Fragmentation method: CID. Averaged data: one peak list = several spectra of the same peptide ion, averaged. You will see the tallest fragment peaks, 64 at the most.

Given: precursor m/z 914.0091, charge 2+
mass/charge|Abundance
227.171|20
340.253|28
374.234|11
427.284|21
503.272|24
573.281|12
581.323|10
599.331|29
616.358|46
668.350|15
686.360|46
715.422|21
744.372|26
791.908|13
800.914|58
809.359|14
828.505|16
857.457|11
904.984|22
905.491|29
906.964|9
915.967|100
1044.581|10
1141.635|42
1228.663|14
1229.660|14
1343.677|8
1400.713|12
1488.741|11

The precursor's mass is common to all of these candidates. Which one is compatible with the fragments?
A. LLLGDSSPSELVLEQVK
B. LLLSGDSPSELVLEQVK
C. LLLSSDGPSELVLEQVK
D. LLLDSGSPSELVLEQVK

Candidate B, LLLSGDSPSELVLEQVK. Ion types: b and y; matched: 15 for A, 18 for B, 15 for C and 15 for D.

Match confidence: 99%
Fragment annotation: y3+ +QVK 374.234, y4+ +E 503.272, y5+ +L 616.358, y6+ +V 715.422, y7+ +L 828.505, y9+ +SE 1044.581, y10+ +P 1141.635, y11+ +S 1228.663, y12+ +D 1343.677, y13+ +G 1400.713, y14++ +S 744.372, y15++ +L 800.914, y16++ +L 857.457, b2+ +LL 227.171, b3+ +L 340.253, b4+ +S 427.284, b6+ +GD 599.331, b7+ +S 686.360, y15-H2O++ 791.908, b6-H2O+ 581.323, b7-H2O+ 668.350, prec-H2O++ 904.984, prec-NH3++ 905.491, y11+ 13C 1229.660